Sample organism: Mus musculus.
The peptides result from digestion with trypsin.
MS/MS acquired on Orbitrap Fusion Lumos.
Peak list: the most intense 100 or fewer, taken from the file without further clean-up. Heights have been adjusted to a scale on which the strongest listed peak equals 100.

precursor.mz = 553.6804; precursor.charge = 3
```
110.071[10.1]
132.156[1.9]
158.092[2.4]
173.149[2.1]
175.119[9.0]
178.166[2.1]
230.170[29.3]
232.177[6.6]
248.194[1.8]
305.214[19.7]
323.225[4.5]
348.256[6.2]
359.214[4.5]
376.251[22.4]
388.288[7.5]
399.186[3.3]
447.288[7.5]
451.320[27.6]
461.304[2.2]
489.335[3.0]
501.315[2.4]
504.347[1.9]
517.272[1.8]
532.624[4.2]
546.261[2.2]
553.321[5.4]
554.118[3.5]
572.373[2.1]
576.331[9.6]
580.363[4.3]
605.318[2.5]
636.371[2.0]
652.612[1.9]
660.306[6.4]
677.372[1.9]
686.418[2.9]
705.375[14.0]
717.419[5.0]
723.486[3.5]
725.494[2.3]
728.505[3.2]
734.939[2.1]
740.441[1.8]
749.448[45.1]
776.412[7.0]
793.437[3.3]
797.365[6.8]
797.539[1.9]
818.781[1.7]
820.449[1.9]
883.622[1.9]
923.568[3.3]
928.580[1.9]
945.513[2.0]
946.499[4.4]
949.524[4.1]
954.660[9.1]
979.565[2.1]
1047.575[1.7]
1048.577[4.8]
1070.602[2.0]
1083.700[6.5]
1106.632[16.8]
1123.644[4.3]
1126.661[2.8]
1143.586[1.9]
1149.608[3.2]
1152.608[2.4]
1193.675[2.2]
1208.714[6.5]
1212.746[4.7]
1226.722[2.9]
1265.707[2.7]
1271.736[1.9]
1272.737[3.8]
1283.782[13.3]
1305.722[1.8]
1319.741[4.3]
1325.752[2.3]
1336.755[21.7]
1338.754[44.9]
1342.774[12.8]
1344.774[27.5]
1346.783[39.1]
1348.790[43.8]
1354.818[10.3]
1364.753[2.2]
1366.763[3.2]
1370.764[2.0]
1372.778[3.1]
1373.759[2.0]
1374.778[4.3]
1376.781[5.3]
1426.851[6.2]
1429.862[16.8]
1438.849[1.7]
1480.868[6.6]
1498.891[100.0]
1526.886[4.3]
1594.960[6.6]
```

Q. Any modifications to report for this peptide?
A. Yes, namely a TMTpro tag on the N-terminus, a TMTpro tag on K6 and a TMTpro tag on K7.

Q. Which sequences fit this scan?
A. (tmtpro)-AAEEAK(tmtpro)K(tmtpro) (99%)

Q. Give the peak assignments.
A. 451.320 [y1], 883.622 [y2], 954.660 [y3], 1083.700 [y4], 1212.746 [y5], 1283.782 [y6], 376.251 [b1], 447.288 [b2], 576.331 [b3], 705.375 [b4], 776.412 [b5], 1208.714 [b6], 348.256 [a1], 305.214 [cleaved tag]

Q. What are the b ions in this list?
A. b1, b2, b3, b4, b5 and b6.

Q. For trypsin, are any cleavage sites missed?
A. Total missed: 1 (after K6).